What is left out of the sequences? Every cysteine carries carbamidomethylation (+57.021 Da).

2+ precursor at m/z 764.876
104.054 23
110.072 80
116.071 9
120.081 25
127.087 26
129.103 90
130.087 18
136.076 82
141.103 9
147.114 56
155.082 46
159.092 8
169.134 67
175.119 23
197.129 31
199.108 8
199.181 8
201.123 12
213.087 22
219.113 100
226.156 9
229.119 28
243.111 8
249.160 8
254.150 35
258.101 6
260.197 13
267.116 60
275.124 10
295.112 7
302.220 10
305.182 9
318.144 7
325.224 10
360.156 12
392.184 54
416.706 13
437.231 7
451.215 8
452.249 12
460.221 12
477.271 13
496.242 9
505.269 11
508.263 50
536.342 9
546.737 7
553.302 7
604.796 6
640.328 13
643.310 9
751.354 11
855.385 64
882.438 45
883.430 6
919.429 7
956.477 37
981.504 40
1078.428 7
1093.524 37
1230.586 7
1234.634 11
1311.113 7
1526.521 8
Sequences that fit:
* YMGPVVNQSTFSAK	99%
PTMs: none
Elemental formula: C68H105N17O21S
Share of listed intensity explained: 37%
Cleavages seen: 8 of 13
Source protein: Pre-mRNA-splicing ATP-dependent RNA helicase prp-28 (prp-28, Q7SEL0)
Position in protein: 155-168
Neutral mass: 1527.737 Da
Residues whose order the peaks leave open: Y1-M2, G3-V5, N7-Q8, S12-A13
Matched peaks:
- M immonium, 104.054
- F immonium, 120.081
- y1-H2O, 129.103
- y1-NH3, 130.087
- Y immonium, 136.076
- y1, 147.114
- y2-NH3, 201.123
- internal GPV, 254.150
- a2, 267.116
- b2, 295.112
- y3, 305.182
- y4, 452.249
- y5, 553.302
- y6, 640.328
- y7-NH3, 751.354
- y8, 882.438
- y9, 981.504
- y12, 1234.634

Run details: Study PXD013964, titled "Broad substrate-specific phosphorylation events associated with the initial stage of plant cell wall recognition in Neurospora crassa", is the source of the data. The sample was sourced from Neurospora crassa. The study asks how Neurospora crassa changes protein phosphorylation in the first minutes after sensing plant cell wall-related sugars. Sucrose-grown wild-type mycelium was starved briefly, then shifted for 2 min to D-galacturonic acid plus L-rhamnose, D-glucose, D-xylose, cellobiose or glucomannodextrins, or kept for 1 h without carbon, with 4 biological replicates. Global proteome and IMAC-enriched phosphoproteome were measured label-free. The digestion used trypsin. The instrument used was Q Exactive.